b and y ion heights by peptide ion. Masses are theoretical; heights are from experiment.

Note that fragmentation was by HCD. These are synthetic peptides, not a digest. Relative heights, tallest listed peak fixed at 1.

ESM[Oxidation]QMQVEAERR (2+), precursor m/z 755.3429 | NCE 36
175.119 1.000 "y1"
217.082 0.102 "b2"
331.220 0.450 "y2"
509.759 0.127 "y8²⁺"
531.300 0.125 "y4"
573.788 0.131 "y9²⁺"
759.411 0.142 "y6"

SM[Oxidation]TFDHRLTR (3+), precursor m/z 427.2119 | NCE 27
175.119 0.037 "y1"
235.075 0.088 "b2"
273.180 0.014 "y4²⁺"
336.122 0.023 "b3"
341.709 1.000 "y5²⁺"
389.251 0.016 "y3"
399.222 0.054 "y6²⁺"
472.757 0.172 "y7²⁺"
523.281 0.785 "y8²⁺"
596.798 0.042 "y9²⁺"
598.218 0.009 "b5"

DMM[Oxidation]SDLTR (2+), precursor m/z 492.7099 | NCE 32
175.119 0.254 "y1"
247.075 0.203 "b2"
276.167 0.142 "y2"
369.676 0.066 "y6²⁺"
389.251 0.325 "y3"
394.110 0.135 "b3"
435.196 0.038 "y7²⁺"
504.278 0.225 "y4"
591.310 1.000 "y5"
738.345 0.589 "y6"

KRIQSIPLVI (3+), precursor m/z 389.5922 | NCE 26
132.102 1.000 "y1"
231.170 0.137 "y2"
307.193 0.011 "b5²⁺"
363.735 0.323 "b6²⁺"
412.261 0.819 "b7²⁺"
468.803 0.616 "b8²⁺"
518.337 0.113 "b9²⁺"
526.346 0.040 "b4"
613.378 0.060 "b5"
726.462 0.429 "b6"
823.515 0.177 "b7"
936.599 0.452 "b8"

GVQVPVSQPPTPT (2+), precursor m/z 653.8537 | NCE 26
157.097 0.076 "b2"
217.118 0.498 "y2"
285.156 0.750 "b3"
384.224 0.227 "b4"
415.219 0.026 "y4"
481.277 0.039 "b5"
512.271 1.000 "y5"
580.345 0.052 "b6"
640.330 0.033 "y6"
667.377 0.020 "b7"
727.362 0.026 "y7"
795.436 0.211 "b8"
826.430 0.014 "y8"
923.483 0.436 "y9"
1022.552 0.030 "y10"
1090.589 0.103 "b11"
1150.610 0.048 "y11"

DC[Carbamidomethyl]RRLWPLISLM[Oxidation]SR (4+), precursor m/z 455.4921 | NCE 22
175.119 0.017 "y1"
261.639 0.053 "y4²⁺"
262.151 0.059 "y2"
305.155 0.110 "y5²⁺"
328.833 0.025 "b7³⁺"
361.697 0.025 "y6²⁺"
409.186 0.277 "y3"
433.233 0.070 "b10³⁺"
444.219 0.081 "b6²⁺"
492.745 0.015 "b7²⁺"
522.270 0.129 "y4"
549.287 1.000 "b8²⁺"
605.829 0.341 "b9²⁺"
609.302 0.425 "y5"
649.345 0.225 "b10²⁺"
705.887 0.063 "b11²⁺"
722.387 0.070 "y6"